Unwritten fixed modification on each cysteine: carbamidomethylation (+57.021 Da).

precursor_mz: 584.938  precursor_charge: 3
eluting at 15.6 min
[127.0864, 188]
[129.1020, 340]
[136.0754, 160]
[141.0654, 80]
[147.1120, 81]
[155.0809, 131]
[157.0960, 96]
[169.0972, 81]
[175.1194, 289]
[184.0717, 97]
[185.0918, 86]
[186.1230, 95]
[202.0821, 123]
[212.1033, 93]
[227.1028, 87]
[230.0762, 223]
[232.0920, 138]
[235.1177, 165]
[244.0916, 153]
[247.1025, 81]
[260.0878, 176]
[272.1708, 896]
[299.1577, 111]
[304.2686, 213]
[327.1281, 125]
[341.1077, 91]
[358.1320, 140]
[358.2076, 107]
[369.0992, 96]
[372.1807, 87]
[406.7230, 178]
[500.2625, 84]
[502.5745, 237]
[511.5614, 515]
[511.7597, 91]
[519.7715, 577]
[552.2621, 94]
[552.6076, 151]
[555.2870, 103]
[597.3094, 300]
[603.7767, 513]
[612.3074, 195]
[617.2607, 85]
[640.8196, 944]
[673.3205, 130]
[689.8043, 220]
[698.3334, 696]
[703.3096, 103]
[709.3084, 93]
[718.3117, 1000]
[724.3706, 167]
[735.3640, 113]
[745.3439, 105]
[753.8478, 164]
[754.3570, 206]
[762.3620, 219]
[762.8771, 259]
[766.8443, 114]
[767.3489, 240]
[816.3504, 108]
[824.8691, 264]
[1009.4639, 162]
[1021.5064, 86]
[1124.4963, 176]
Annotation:
y_1+: 175.1194
a_2+: 202.0821
b_2+: 230.0762
y_2+: 272.1708
b_3-NH3+: 341.1077
b_3+: 358.1320
y_7++: 406.7230
y_9++: 519.7715
y_10++: 555.2870
y_12++: 612.3074
y_13++: 640.8196
y_14++: 698.3334
y_6-NH3+: 724.3706
y_15-NH3++: 753.8478
y_15++: 762.3620
y_9-NH3+: 1021.5064
Assignment: NDQDGGGAPEAPSREPR
Est. probability: 99%
Modifications: none; Intensity explained: 38%; Cleavages seen: 9 of 16; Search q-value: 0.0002; Protein: Uncharacterized protein (TGGT1_236560, S7URL5); Residues: 1063-1079; Protein's organism: Toxoplasma gondii; Residues whose order the peaks leave open: N1-D2, P9-E10, A11-E15

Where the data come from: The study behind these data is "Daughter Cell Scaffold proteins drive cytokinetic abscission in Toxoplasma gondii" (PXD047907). The sample was sourced from Toxoplasma gondii GT1. Experimental condition: material: tachyzoites. Proteins were subjected to digestion with trypsin. MS used: Q Exactive.